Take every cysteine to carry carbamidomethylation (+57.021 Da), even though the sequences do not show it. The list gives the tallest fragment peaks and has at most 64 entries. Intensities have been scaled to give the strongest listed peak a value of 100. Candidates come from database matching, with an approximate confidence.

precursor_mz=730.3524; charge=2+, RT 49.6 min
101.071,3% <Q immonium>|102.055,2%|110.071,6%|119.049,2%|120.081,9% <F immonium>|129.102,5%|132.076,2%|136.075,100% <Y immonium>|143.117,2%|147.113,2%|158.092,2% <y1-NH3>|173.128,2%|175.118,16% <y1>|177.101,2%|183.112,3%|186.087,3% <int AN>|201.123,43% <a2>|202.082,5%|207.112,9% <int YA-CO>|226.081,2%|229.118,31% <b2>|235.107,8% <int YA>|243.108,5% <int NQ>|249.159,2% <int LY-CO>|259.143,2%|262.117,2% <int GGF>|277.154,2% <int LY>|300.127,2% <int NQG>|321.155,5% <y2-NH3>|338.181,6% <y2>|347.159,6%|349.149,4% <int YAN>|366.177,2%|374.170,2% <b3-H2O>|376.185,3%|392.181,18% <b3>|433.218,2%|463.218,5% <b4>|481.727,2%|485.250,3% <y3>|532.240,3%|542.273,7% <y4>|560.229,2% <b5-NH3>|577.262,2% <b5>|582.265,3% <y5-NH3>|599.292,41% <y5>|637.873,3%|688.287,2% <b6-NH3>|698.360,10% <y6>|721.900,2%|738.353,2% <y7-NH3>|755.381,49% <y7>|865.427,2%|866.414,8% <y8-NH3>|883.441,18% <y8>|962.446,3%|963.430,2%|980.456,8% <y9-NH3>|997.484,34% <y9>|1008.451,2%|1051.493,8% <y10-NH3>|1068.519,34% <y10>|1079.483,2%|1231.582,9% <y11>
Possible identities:
1. DLYANQGVGGFYR 99%
Modified residues: none
Calculated monoisotopic mass: 1458.6892 Da
Precursor error: +0.7 ppm
Bond coverage: 11 of 12
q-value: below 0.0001
Source protein: Uncharacterized protein (PTTT1_LOCUS12726, A0A8J9S1X8)
Species: Phaeodactylum tricornutum
Stretches of unproven order: D1-L2

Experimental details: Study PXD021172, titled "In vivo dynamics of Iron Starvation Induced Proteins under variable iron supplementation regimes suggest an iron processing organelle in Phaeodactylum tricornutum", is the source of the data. This sample is of Phaeodactylum tricornutum origin. Recorded for this sample: material: cells. Cleaved with trypsin. Run on Q Exactive Plus.